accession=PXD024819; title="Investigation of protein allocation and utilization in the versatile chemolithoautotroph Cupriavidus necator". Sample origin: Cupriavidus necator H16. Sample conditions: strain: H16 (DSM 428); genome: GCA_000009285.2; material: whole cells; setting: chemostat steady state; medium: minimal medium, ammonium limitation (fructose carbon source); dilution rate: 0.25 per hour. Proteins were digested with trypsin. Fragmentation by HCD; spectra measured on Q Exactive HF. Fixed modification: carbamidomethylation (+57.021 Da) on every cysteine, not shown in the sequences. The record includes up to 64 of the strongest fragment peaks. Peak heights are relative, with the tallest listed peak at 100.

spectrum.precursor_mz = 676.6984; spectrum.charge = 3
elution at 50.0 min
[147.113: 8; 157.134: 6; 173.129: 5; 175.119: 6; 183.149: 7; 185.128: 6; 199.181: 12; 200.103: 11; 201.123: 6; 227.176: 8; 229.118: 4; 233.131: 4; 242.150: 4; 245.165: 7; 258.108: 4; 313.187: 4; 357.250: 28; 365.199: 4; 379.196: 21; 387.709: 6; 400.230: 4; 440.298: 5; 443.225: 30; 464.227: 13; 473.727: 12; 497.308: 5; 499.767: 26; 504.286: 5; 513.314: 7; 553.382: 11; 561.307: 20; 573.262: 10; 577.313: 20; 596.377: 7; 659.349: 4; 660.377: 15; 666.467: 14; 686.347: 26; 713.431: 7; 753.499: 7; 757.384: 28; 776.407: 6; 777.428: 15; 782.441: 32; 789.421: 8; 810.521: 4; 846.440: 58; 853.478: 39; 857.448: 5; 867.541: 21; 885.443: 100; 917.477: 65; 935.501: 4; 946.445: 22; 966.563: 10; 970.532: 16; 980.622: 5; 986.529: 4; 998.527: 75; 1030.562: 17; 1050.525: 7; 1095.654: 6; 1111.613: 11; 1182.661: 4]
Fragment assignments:
m/z 147.11: y1
m/z 157.13: int. LA-28
m/z 185.13: int. LA
m/z 199.18: int. LI-28
m/z 200.10: int. AQ
m/z 201.12: int. EV-28
m/z 227.18: int. LI
m/z 229.12: int. EV
m/z 242.15: int. QL
m/z 258.11: int. AGE
m/z 313.19: int. LAQ
m/z 357.25: y3
m/z 379.20: b7(2+)
m/z 443.23: b8(2+)
m/z 497.31: y5-64
m/z 499.77: b9(2+)
m/z 504.29: y4
m/z 561.31: y5
m/z 573.26: b5
m/z 596.38: y6-64
m/z 660.38: y6
m/z 686.35: b6
m/z 757.38: b7
m/z 782.44: y8-64
m/z 789.42: y7
m/z 846.44: y8
m/z 853.48: y9-64
m/z 857.45: a8
m/z 885.44: b8
m/z 917.48: y9
m/z 966.56: y10-64
m/z 970.53: a9
m/z 998.53: b9
m/z 1030.56: y10
m/z 1111.61: b10
Candidate: ARSEELAQLIAGEVGM[Oxidation]PIK
Reliability: near certain, 99%
Theoretical neutral mass: 2027.0721 Da
Precursor error: +0.6 ppm
Matched intensity: 75%
Cleavages seen: 13 of 18
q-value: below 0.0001
Species: Cupriavidus necator
Observed mass: 2027.073 Da